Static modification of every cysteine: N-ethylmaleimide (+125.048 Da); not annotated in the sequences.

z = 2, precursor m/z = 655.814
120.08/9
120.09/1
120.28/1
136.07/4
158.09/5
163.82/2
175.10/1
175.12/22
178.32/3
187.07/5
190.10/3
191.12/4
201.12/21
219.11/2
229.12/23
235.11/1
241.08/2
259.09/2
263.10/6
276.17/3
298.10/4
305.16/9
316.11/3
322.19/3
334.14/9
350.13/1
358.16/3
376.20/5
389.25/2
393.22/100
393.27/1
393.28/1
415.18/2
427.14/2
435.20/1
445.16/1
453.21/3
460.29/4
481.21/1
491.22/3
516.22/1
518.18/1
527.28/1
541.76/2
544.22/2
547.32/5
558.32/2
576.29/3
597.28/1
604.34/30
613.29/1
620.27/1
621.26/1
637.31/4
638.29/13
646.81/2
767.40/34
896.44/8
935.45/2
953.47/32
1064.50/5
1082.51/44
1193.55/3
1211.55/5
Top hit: VEEGEYGSALTR (confidence 99%)
Explained intensity: 59%
Source protein: Proteophosphoglycan ppg4 (FGENESH: predicted gene_2.126, A0A0K3CD34)
Protein positions: 32-43
Order not shown by the fragments: none
Interpreted peaks: 175.12 [y1], 276.17 [y2], 389.25 [y3], 460.29 [y4], 547.32 [y5], 604.34 [y6], 767.40 [y7], 896.44 [y8], 953.47 [y9], 1082.51 [y10], 541.76 [y10^2], 1211.55 [y11], 229.12 [b2], 358.16 [b3], 415.18 [b4], 544.22 [b5], 158.09 [y1-NH3], 935.45 [y9-H2O], 1064.50 [y10-H2O], 1193.55 [y11-H2O], 597.28 [y11-H2O^2], 201.12 [a2], 516.22 [a5], 646.81 [precursor-H2O^2], 187.07 [internal EG], 241.08 [internal EE-H2O], 259.09 [internal EE], 298.10 [internal EEG-H2O], 316.11 [internal EEG], 350.13 [internal GEY], 445.16 [internal EEGE], 136.07 [imm. Y]

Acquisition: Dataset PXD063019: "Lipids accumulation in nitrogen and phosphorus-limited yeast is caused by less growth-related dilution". Organisms in this study: Yarrowia lipolytica and Rhodotorula toruloides. Proteins were subjected to digestion with trypsin. These are HCD spectra.